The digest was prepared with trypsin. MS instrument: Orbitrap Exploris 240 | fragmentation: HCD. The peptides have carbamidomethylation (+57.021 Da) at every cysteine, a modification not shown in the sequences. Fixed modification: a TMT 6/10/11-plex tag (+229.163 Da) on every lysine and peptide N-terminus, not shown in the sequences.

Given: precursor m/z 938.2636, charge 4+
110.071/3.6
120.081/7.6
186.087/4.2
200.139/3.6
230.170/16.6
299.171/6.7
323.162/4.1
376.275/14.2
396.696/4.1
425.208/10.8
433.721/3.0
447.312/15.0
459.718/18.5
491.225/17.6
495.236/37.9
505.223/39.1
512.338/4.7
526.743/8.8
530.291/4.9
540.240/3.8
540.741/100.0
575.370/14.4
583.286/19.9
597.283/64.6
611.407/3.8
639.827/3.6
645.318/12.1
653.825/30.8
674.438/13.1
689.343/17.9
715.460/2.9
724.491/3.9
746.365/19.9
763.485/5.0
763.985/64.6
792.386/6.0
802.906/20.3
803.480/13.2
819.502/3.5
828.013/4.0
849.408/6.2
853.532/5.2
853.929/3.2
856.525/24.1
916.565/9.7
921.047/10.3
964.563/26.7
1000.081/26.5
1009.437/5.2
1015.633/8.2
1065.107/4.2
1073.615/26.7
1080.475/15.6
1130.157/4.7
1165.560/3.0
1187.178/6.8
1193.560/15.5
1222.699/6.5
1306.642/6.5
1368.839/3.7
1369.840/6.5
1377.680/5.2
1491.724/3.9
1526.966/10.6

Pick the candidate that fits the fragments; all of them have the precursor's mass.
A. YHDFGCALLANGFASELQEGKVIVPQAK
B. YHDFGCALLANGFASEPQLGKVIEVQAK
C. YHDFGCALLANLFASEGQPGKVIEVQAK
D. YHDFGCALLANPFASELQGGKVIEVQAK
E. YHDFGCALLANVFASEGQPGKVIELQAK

Best fit: C
Matched b and y ions per candidate: 28 for A, 30 for B, 39 for C, 30 for D and 25 for E.

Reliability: near certain, 99%
Peak labels:
Imm-H: 110.071
Imm-F: 120.081
internal AN: 186.087
cleaved tag: 230.170
internal LAN: 299.171
b(3)++: 323.162
y(1): 376.275
b(4)++: 396.696
b(5)++: 425.208
y(2): 447.312
b(6)++: 505.223
internal PGK: 512.338
b(2): 530.291
b(7)++: 540.741
y(3): 575.370
b(8)++: 597.283
internal PGKV: 611.407
b(3): 645.318
b(9)++: 653.825
y(4): 674.438
b(10)++: 689.343
y(9)++: 715.460
internal PGKVI: 724.491
b(11)++: 746.365
y(10)++: 763.985
b(4): 792.386
b(12)++: 802.906
y(5): 803.480
y(11)-NH3++: 819.502
y(11)++: 828.013
b(5): 849.408
internal PGKVIE: 853.532
y(12)++: 856.525
y(6): 916.565
y(13)++: 921.047
y(14)++: 964.563
y(15)++: 1000.081
b(6): 1009.437
y(7): 1015.633
y(16)-NH3++: 1065.107
y(16)++: 1073.615
b(7): 1080.475
y(17)++: 1130.157
a(8): 1165.560
y(18)++: 1187.178
b(8): 1193.560
y(19)++: 1222.699
b(9): 1306.642
b(10): 1377.680
b(11): 1491.724
y(10): 1526.966